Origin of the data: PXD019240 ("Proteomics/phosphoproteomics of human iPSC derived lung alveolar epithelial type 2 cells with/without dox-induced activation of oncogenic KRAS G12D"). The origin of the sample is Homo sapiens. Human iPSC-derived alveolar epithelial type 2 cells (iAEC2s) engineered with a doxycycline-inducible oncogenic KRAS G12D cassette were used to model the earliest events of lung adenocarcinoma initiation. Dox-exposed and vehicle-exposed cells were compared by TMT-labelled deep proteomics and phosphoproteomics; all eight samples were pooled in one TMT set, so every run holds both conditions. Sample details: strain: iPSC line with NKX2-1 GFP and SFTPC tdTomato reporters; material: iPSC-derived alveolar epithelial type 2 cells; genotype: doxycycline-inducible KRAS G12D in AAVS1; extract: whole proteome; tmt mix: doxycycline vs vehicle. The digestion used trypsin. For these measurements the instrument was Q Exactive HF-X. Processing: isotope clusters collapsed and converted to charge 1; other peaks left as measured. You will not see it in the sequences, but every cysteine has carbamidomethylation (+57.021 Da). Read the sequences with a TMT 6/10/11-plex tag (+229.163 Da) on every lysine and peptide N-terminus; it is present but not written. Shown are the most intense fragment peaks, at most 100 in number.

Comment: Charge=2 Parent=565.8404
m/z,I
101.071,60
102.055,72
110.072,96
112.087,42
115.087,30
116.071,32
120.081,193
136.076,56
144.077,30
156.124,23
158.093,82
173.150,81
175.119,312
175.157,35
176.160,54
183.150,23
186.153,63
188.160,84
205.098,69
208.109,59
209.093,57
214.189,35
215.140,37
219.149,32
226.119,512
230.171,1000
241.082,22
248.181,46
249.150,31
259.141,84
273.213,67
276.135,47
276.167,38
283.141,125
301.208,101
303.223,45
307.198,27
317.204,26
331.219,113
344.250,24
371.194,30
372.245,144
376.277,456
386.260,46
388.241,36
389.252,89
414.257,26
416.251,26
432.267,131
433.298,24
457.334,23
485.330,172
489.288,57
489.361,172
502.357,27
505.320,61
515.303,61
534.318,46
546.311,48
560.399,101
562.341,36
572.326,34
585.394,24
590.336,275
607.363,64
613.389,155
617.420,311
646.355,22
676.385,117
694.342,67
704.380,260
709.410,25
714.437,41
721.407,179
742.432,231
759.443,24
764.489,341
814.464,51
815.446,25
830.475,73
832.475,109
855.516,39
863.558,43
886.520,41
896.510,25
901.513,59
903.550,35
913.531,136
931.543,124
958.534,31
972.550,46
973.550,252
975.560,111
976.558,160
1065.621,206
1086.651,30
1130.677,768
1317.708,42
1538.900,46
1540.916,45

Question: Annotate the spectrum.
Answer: 175.119 [y1+ +R], 276.167 [y2+ +T], 389.252 [y3+ +L], 646.355 [y5+ +QE], 759.443 [y6+ +L], 830.475 [y7+ +A], 301.208 [b1+ +A], 372.245 [b2+ +A], 485.330 [b3+ +L], 613.389 [b4+ +Q], 742.432 [b5+ +E], 855.516 [b6+ +L], 158.093 [y1-NH3+], 259.141 [y2-NH3+], 273.213 [a1+], 344.250 [a2+], 457.334 [a3+], 585.394 [a4+], 714.437 [a5+], 1130.677 [prec+], 101.071 [imm. Q], 102.055 [imm. E], 112.087 [imm. R-NH3], 230.171 [cleaved tag]

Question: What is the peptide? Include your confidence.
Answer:
1) AALQELTR | 99%

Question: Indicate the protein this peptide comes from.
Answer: DNA-directed RNA polymerase I subunit RPA2 (POLR1B, Q9H9Y6), residues 33 to 40.

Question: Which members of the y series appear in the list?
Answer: y1, y2, y3, y5, y6 and y7.